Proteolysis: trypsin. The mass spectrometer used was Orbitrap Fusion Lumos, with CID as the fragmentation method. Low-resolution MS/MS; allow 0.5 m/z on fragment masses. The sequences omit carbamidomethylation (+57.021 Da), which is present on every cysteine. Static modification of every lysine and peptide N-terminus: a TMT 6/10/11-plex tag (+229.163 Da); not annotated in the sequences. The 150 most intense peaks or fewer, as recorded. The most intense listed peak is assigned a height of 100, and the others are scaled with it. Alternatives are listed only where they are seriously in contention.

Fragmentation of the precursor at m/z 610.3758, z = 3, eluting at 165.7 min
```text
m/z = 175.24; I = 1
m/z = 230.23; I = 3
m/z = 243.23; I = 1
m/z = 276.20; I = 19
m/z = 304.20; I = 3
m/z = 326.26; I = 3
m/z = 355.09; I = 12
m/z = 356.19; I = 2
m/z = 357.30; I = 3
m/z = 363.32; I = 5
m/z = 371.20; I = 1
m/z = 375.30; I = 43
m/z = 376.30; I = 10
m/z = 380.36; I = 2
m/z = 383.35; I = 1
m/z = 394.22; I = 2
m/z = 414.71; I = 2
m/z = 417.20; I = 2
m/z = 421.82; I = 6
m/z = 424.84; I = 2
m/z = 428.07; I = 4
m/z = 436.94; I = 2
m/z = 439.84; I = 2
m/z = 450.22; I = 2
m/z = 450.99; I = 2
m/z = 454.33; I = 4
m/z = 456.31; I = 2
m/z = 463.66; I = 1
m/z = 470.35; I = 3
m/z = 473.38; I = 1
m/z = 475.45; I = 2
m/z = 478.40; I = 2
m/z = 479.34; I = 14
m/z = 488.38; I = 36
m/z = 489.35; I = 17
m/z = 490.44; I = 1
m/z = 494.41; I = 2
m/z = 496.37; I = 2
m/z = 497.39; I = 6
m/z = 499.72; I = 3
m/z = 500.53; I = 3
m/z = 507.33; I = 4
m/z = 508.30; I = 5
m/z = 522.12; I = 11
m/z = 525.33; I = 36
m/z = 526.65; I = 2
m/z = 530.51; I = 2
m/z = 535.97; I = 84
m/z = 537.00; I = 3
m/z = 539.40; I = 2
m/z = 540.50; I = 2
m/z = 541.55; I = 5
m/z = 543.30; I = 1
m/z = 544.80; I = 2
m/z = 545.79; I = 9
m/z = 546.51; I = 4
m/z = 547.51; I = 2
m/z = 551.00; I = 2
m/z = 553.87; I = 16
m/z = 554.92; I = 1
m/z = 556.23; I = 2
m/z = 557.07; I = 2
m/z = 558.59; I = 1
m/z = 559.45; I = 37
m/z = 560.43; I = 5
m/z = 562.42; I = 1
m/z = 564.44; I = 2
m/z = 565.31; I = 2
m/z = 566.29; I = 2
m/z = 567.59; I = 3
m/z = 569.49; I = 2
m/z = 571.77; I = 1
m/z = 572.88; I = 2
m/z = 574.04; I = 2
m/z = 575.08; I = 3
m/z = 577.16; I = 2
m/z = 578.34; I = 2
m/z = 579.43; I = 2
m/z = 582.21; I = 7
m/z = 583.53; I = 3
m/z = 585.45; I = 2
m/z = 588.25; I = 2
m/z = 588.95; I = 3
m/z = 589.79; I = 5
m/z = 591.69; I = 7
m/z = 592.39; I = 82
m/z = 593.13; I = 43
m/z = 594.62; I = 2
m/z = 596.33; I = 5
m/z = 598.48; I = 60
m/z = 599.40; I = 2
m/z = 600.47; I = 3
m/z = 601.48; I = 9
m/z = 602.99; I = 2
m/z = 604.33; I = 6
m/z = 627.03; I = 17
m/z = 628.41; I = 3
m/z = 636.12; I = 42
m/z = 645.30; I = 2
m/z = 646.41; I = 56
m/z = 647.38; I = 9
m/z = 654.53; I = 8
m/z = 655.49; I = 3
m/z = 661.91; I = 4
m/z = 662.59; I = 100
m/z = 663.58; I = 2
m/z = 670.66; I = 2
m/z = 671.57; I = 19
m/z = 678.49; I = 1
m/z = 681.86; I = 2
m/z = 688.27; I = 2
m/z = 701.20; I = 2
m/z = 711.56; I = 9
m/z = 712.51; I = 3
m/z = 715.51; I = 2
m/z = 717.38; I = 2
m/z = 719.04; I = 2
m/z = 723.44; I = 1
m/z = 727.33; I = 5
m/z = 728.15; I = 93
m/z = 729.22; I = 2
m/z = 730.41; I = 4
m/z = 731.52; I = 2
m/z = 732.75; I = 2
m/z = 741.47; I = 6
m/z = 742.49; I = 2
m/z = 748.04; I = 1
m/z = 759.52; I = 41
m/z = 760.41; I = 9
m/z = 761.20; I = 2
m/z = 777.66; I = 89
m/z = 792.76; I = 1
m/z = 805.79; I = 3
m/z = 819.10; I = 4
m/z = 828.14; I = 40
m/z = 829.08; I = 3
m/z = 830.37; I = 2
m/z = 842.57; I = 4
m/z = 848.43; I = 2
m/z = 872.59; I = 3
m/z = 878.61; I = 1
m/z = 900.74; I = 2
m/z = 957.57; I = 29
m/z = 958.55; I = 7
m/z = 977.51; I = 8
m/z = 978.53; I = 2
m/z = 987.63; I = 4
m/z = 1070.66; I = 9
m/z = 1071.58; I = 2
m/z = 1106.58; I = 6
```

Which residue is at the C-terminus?
R, arginine.

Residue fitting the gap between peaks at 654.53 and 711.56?
Delta = 57.03; match: glycine (G) (residue mass 57.02).

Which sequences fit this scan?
{"VVLLGMDILSALVTR": "high"}

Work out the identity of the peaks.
[(276.20, "y2"), (357.30, "y3-H2O"), (375.30, "y3"), (376.30, "y3 iso1"), (479.34, "b7(2+)"), (488.38, "y4"), (494.41, "y9(2+)"), (535.97, "b8(2+)"), (559.45, "y5"), (560.43, "y5 iso1"), (592.39, "b9(2+)"), (627.03, "b10-H2O(2+)"), (628.41, "y6-H2O"), (636.12, "b10(2+)"), (646.41, "y6"), (647.38, "y6 iso1"), (654.53, "b4"), (655.49, "b4 iso1"), (662.59, "b11-H2O(2+)"), (671.57, "b11(2+)"), (711.56, "b5"), (712.51, "b5 iso1"), (728.15, "b12(2+)"), (759.52, "y7"), (760.41, "y7 iso1"), (777.66, "b13(2+)"), (828.14, "b14(2+)"), (842.57, "b6"), (872.59, "y8"), (957.57, "b7"), (958.55, "b7 iso1"), (987.63, "y9"), (1070.66, "b8"), (1071.58, "b8 iso1")]